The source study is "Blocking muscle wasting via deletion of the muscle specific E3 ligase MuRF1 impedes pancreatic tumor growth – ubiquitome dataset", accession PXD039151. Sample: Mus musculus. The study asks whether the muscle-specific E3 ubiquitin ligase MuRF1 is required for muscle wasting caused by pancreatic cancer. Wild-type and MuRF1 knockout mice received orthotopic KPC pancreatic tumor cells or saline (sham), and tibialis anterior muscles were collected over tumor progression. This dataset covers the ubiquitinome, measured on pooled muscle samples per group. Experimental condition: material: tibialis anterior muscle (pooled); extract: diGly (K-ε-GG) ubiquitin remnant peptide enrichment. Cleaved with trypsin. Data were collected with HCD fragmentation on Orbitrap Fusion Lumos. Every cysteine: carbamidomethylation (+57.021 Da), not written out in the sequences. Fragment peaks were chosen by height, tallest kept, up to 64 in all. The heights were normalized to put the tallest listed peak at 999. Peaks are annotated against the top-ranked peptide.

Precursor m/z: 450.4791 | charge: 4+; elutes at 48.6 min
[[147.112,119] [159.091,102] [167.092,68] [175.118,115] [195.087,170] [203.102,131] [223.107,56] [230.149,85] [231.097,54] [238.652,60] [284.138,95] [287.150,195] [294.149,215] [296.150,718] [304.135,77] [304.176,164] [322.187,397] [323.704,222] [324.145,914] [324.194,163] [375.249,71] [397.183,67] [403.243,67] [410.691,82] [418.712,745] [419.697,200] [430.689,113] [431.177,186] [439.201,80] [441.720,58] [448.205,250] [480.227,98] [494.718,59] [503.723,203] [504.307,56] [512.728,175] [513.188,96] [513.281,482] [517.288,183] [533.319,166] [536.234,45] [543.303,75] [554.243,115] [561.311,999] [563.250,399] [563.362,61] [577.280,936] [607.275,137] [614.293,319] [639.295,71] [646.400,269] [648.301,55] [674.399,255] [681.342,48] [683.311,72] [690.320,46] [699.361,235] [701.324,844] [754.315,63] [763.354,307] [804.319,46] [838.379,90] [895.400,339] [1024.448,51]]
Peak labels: y1 175.118, y2 322.187, y4 614.293, y5 701.324, y6 838.379, y6^2+ 419.697, y7 895.400, y7^2+ 448.205, y8 1024.448, y8^2+ 512.728, y9^2+ 563.250, y11^2+ 648.301, b2 304.176, b3 403.243, b5 561.311, b6 674.399, y5-18 683.311, y6-18^2+ 410.691, y7-18^2+ 439.201, y8-18^2+ 503.723, y9-18^2+ 554.243, y11-18^2+ 639.295, y12-17^2+ 690.320, b2-17 287.150, b5-18 543.303, a3 375.249, a5 533.319, a6 646.400, int(GH-28) 167.092, int(GH) 195.087, int(TE-28) 203.102, int(TE) 231.097
Match: FRVTGLTEGHSYEFR
Estimated confidence: 99%
Modified residues: none | Theoretical neutral mass: 1797.8798 Da | Explained intensity: 49% | Measured neutral mass: 1797.887 Da